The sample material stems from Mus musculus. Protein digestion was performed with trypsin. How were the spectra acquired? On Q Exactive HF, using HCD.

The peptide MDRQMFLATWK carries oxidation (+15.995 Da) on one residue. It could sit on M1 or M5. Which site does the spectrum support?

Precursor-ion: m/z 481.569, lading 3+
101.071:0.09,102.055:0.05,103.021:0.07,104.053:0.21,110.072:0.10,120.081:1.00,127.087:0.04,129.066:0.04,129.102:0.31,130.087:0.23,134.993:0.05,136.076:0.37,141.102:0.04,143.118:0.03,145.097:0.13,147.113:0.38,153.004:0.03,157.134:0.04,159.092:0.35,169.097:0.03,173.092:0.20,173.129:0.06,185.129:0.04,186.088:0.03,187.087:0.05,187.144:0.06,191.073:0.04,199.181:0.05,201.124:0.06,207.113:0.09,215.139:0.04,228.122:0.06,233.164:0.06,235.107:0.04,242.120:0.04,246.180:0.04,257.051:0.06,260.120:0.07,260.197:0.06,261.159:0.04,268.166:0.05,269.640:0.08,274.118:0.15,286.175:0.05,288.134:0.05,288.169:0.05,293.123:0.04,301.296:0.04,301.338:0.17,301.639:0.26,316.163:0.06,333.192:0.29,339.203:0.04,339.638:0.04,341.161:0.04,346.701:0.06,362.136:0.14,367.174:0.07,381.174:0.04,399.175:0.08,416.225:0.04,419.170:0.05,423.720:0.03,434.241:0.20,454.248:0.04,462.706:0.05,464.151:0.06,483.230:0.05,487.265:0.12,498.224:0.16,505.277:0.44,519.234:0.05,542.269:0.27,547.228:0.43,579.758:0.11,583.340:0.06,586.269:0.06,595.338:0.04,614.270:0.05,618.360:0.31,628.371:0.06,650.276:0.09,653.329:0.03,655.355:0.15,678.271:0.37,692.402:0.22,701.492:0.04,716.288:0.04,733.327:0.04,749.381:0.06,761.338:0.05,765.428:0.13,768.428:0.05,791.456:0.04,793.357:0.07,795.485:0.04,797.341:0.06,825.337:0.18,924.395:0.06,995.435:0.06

Supporting ion data: b4++ at 274.118, b3 at 419.170 and b4 at 547.228. Fit: M1, not M5. Site: M1. Peptide: M(ox)DRQMFLATWK.

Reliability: 0.99
Matched peaks: 120.081 -> immonium F | 505.277 -> y4 | 547.228 -> b4 | 147.113 -> y1 | 678.271 -> b5 | 159.092 -> immonium W | 618.360 -> y5 | 129.102 -> y1-H2O | 333.192 -> y2 | 130.087 -> y1-NH3 | 104.053 -> immonium M | 434.241 -> y3 | 173.092 -> int AT | 825.337 -> b6 | 274.118 -> b4++ | 765.428 -> y6 | 145.097 -> int AT-CO | 487.265 -> y4-H2O | 650.276 -> a5 | 101.071 -> immonium Q | 797.341 -> a6 | 316.163 -> y2-NH3 | 233.164 -> int FL-CO | 519.234 -> a4 | 288.134 -> int TW | 614.270 -> b5-CH4SO | 286.175 -> int LAT | 483.230 -> b4-CH4SO | 761.338 -> b6-CH4SO | 419.170 -> b3 | 268.166 -> int LAT-H2O | 157.134 -> int LA-CO | 185.129 -> int LA | 261.159 -> int FL | 339.638 -> b5++ | 416.225 -> y3-H2O